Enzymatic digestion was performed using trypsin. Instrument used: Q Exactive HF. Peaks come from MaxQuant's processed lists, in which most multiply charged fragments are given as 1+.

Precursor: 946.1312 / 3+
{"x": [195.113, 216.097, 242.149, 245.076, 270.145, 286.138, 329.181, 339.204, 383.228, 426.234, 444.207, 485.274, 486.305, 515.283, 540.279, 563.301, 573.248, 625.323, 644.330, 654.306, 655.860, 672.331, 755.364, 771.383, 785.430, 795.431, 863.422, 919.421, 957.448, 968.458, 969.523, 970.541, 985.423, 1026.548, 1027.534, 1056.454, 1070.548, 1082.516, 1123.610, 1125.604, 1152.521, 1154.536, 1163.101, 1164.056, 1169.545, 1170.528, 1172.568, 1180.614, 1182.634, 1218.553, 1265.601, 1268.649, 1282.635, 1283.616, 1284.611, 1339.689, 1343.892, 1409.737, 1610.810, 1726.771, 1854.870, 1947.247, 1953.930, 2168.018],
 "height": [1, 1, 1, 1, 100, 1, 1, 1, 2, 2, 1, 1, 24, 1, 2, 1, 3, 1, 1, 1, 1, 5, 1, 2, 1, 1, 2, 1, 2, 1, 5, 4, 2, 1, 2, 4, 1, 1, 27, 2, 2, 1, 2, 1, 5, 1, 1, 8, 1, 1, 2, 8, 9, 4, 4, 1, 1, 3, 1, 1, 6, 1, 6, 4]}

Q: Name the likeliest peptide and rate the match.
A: SPLQNSQDDALIKEADEVVDASQLPPG [very strong, 99%]

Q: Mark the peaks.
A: 195.11 (internal-PP), 216.10 (internal-SQ), 242.15 (internal-LQ), 245.08 (internal-DE), 270.15 (y3), 286.14 (internal-VDA), 329.18 (internal-KEA), 339.20 (internal-PLQ), 383.23 (y4), 426.23 (b4), 444.21 (internal-KEAD), 540.28 (b5), 755.36 (b7), 863.42 (b16 2+), 919.42 (b17-NH3 2+), 968.46 (b18-H2O 2+), 985.42 (b9), 1056.45 (b10), 1152.52 (b11-NH3), 1154.54 (b22-H2O 2+), 1169.55 (b11), 1265.60 (b12-NH3), 1282.64 (b12), 1610.81 (b15), 1854.87 (b17), 1953.93 (b18), 2168.02 (b20)

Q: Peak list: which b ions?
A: b4, b5, b7, b9, b10, b11, b12, b15, b16, b17, b18 and b20.